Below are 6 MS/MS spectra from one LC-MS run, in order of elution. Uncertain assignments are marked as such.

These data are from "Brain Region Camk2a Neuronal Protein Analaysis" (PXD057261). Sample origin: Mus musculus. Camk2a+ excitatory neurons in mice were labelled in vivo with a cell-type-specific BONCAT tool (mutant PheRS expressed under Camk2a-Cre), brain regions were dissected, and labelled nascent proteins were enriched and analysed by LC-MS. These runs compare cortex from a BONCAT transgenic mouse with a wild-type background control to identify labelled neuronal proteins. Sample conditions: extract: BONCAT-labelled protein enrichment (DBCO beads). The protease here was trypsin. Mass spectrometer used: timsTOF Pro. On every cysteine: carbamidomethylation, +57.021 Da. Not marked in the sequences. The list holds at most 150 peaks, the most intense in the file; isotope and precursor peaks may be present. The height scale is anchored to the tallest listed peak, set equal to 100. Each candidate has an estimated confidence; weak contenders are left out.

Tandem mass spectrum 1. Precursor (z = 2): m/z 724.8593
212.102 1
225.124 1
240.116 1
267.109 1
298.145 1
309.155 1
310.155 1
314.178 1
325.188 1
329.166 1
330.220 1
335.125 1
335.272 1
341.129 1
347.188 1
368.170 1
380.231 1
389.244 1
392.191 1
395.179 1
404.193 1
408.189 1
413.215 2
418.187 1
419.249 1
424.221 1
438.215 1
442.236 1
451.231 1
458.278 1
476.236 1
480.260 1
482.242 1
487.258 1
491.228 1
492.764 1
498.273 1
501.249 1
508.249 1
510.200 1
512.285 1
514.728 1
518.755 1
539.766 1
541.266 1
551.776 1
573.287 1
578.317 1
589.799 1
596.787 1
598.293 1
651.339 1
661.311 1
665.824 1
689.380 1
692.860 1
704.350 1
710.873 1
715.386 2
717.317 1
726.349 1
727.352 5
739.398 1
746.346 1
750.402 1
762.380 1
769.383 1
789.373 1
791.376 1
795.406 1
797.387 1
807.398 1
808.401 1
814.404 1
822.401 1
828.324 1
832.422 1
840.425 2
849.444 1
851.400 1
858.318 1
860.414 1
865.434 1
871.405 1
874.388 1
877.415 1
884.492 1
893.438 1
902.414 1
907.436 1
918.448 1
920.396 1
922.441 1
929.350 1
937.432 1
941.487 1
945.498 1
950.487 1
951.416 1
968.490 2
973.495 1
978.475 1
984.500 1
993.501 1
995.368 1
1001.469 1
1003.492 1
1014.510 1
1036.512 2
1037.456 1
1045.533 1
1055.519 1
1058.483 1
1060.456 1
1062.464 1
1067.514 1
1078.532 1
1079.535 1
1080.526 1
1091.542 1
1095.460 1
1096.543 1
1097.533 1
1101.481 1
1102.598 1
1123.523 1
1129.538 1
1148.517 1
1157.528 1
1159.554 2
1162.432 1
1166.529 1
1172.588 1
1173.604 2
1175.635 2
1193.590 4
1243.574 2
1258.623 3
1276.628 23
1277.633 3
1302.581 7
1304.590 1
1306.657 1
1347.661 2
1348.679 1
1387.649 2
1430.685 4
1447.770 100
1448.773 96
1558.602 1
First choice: TAT[-18.0106]PQQAQEVHEK - probable
Annotated peaks: 1276.63 y11, 1193.59 y10, 1277.63 y11 iso1, 1258.62 y11-H2O, 413.22 y3, 1347.66 y12, 840.43 y7, 968.49 y8, 1036.51 b10, 309.16 internal T[-18.0106]PQ, 665.82 y12-NH3++, 769.38 y6, 1096.54 y9, 512.29 y4, 476.24 y8-NH3++, 310.16 internal T[-18.0106]PQ iso1, 1078.53 y9-H2O, 937.43 b9, 950.49 y8-H2O, 539.77 y9-H2O++, 920.40 b9-NH3, 822.40 y7-H2O, 1079.54 y9-H2O iso1, 791.38 b8-NH3

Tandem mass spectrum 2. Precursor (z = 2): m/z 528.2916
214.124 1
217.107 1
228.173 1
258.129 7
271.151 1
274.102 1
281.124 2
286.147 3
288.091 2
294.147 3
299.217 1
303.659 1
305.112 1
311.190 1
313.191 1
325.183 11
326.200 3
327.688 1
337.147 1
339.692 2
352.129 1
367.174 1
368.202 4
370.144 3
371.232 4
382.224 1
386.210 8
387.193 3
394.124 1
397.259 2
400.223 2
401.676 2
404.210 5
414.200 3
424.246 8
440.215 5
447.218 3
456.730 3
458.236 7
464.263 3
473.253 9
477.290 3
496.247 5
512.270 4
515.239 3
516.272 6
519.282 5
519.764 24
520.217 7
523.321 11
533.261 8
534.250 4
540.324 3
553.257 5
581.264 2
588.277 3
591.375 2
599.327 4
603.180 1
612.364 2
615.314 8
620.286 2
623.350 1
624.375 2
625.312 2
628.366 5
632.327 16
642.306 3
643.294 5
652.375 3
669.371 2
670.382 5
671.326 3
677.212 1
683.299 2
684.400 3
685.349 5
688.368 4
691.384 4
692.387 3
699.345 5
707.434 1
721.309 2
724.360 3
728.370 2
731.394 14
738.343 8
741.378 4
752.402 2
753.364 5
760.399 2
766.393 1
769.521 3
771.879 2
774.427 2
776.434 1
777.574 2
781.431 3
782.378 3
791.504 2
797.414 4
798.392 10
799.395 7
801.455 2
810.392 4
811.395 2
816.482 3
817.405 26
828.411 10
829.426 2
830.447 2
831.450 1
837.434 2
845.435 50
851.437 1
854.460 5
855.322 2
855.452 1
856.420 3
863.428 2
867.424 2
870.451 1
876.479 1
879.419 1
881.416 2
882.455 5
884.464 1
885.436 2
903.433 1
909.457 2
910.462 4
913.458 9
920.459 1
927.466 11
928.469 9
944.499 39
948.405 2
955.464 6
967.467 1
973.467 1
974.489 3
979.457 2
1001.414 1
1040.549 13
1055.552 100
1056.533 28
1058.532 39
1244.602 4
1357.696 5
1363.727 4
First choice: unassigned

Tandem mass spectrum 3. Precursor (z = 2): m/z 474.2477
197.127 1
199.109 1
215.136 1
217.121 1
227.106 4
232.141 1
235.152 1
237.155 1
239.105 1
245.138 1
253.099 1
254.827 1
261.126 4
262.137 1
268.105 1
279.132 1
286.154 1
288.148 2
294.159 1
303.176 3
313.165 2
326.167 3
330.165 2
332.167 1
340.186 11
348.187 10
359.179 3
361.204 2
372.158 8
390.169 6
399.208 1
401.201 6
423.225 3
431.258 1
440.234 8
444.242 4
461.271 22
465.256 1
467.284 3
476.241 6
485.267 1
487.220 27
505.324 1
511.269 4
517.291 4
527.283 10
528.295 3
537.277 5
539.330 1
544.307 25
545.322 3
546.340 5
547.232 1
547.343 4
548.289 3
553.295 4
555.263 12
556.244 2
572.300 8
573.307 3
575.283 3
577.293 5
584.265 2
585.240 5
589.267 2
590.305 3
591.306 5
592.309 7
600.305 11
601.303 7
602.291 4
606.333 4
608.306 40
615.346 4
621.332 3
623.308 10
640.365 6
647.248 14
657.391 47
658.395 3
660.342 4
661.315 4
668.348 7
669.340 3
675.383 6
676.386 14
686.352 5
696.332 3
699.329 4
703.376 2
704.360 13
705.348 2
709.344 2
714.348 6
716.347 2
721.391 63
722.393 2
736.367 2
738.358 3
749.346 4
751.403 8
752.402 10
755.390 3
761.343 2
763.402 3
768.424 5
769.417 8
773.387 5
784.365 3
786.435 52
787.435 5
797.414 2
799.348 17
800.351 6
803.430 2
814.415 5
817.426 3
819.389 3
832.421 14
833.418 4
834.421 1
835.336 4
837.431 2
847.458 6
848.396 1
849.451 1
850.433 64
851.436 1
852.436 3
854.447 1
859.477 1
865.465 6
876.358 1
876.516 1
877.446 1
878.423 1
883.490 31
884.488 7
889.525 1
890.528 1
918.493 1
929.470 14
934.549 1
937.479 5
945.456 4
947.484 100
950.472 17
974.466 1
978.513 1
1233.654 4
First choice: PEIM[+15.9949]LNSK - secure
Annotated peaks: 947.48 precursor, 850.43 y7, 721.39 y6, 786.44 y7-CH4SO, 657.39 y6-CH4SO, 608.31 y5, 487.22 b4, 544.31 y5-CH4SO, 461.27 y4, 832.42 y7-H2O, 704.36 y6-NH3, 600.31 b5, 340.19 b3, 348.19 y3, 372.16 internal EIM[+15.9949]-H2O, 601.30 b5 iso1, 714.35 b6, 390.17 internal EIM[+15.9949], 787.44 y7-CH4SO iso1, 686.35 a6, 444.24 y4-NH3, 833.42 y7-H2O iso1, 658.40 y6-CH4SO iso1, 423.23 b4-CH4SO, 696.33 b6-H2O, 703.38 y6-H2O, 722.39 y6 iso1, 834.42 y7-H2O iso2, 851.44 y7 iso1, 199.11 a2, 217.12 y2-NH3

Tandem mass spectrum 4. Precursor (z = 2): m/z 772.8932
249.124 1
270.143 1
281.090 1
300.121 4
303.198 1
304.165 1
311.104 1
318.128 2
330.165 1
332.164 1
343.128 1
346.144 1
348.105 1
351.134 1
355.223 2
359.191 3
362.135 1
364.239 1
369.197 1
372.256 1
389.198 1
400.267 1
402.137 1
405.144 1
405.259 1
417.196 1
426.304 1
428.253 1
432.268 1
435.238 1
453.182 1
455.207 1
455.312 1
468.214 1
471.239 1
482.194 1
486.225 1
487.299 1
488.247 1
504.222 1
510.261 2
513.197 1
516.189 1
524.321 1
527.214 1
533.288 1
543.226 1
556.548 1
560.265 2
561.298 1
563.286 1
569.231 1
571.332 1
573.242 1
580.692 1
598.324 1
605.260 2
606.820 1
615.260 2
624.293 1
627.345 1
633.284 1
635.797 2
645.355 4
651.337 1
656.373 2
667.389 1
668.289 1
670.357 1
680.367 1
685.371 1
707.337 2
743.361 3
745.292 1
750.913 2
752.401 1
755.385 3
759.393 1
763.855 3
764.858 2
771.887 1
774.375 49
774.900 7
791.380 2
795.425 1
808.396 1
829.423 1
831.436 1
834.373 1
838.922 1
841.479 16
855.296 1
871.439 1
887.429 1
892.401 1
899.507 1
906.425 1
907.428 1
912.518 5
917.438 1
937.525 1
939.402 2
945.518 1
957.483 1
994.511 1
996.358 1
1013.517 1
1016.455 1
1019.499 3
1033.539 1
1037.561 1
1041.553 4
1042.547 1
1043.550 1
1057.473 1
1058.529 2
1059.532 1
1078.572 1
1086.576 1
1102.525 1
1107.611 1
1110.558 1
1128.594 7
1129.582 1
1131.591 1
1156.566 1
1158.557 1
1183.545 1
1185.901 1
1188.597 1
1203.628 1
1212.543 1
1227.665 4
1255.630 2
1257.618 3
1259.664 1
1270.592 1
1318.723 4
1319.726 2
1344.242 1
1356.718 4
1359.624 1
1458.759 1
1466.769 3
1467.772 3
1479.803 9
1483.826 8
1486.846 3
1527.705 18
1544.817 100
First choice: STEVSEAPVASDKPK - secure
Annotated peaks: 841.48 y8, 1128.59 y11, 912.52 y9, 1356.72 y13, 1227.67 y12, 1041.55 y10, 300.12 b3-H2O, 645.36 y6, 318.13 b3, 615.26 b6-H2O, 598.32 internal PVASDK, 1043.55 y10 iso2, 417.20 b4, 1042.55 y10 iso1, 486.23 b5-H2O, 372.26 y3, 633.28 b6, 627.35 y6-H2O, 504.22 b5, 330.17 internal TEV

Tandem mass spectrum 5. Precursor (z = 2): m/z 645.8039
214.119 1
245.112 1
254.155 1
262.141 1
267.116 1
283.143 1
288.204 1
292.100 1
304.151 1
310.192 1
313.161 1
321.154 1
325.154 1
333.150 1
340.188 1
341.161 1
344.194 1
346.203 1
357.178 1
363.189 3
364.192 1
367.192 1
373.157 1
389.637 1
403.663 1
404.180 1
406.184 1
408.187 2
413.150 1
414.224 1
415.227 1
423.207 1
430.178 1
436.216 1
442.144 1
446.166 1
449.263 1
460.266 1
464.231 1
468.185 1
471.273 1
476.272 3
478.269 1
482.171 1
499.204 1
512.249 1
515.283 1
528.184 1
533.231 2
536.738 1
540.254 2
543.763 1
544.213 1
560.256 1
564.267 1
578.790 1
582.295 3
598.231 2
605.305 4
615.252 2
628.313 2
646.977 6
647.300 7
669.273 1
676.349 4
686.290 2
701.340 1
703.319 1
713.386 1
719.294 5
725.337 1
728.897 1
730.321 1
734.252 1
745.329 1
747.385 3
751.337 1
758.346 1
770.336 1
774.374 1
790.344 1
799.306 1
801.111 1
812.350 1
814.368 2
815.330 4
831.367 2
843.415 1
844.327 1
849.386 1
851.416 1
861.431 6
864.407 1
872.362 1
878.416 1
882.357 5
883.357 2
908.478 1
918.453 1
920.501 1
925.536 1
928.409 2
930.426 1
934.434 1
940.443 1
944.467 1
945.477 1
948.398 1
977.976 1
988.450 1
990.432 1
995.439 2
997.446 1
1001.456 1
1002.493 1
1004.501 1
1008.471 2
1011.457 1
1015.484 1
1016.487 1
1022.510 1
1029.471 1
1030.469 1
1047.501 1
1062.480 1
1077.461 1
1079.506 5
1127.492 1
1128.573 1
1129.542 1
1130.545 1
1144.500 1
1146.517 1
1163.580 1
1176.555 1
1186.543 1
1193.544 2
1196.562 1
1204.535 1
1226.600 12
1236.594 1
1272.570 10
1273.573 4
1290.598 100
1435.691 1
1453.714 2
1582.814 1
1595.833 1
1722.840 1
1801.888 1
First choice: PNAM[+15.9949]NAAEITDK - secure
Annotated peaks: 1290.60 precursor, 861.43 y8, 1079.51 y10, 676.35 y6, 815.33 b8, 605.31 y5, 363.19 y3, 747.39 y7, 476.27 y4, 686.29 b7, 615.25 b6, 540.25 y10++, 928.41 b9, 1193.54 y11, 598.23 b6-NH3, 1008.47 y9, 1144.50 b11, 544.21 b5, 1129.54 y11-CH4SO, 262.14 y2, 669.27 b7-NH3, 751.34 b8-CH4SO, 843.42 y8-H2O, 1011.46 b10-H2O, 430.18 b4, 413.15 b4-NH3, 1130.55 y11-CH4SO iso1, 283.14 b3, 1029.47 b10, 944.47 y9-CH4SO, 364.19 y3 iso1, 1062.48 y10-NH3, 245.11 y2-NH3

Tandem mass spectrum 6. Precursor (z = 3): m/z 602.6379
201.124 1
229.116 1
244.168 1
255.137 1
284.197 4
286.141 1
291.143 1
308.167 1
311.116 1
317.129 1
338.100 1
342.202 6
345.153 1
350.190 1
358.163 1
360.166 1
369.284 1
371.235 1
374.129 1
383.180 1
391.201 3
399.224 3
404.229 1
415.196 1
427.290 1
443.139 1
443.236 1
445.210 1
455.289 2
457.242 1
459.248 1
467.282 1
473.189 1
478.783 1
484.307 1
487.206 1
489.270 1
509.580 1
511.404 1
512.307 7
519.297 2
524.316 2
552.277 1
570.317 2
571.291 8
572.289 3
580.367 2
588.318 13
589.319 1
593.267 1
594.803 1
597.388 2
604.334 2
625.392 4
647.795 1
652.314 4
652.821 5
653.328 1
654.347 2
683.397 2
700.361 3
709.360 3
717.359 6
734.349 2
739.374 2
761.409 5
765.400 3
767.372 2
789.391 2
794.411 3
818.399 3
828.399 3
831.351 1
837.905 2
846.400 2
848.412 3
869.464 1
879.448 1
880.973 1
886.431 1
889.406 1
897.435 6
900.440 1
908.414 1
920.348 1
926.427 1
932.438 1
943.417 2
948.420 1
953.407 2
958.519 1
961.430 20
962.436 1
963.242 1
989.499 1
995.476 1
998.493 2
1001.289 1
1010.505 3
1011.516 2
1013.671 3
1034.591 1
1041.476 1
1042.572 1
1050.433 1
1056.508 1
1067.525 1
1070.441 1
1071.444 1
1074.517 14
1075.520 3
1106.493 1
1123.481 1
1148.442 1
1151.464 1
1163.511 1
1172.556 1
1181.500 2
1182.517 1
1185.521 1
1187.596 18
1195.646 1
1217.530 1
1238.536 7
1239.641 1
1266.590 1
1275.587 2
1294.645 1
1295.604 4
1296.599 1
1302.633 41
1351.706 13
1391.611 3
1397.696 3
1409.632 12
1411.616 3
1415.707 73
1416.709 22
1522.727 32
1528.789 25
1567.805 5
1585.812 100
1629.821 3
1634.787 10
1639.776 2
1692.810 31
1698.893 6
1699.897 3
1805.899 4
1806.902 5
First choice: LGILDLLDEECKM[+31.9898]PK - probable
Annotated peaks: 1522.73 y12, 1692.81 y14, 1409.63 y11, 512.31 b5, 1806.90 precursor iso1, 1805.90 precursor, 625.39 b6, 284.20 b3, 1391.61 y11-H2O, 700.36 b12++, 818.40 y13++, 1181.50 y9, 837.91 y14-H2O++, 953.41 y7, 1050.43 y8-H2O, 647.80 y10++, 244.17 y2, 1163.51 y9-H2O